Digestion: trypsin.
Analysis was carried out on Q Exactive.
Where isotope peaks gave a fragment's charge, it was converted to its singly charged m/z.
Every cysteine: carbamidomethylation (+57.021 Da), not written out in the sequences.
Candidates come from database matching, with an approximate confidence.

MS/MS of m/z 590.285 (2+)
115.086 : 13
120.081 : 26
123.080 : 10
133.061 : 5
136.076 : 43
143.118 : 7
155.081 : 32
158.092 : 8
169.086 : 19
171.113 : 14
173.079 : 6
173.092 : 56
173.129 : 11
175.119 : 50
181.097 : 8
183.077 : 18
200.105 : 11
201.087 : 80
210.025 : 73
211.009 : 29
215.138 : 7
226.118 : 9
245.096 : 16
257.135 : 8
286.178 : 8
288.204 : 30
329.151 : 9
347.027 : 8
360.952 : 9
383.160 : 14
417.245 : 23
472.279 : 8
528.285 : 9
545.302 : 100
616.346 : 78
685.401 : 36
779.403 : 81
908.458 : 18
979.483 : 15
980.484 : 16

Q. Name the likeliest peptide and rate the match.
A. EAAEYAQELR
Certainty: confident

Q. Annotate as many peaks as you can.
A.
136.08  imm(Y)
158.09  y_1-NH3
173.09  a_2
175.12  y_1
183.08  b_2-H2O
200.11  internal AQ
201.09  b_2
288.20  y_2
383.16  b_4-H2O
417.25  y_3
545.30  y_4
616.35  y_5
779.40  y_6
979.48  y_8
980.48  y_8 isotope

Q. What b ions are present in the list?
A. b2.

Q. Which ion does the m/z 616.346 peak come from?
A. At m/z 616.346: y_5, corresponding to the last 5 residues (AQELR), charge 1+.

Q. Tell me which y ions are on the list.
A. y1, y2, y3, y4, y5, y6 and y8.

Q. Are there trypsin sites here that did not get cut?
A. Count: 0.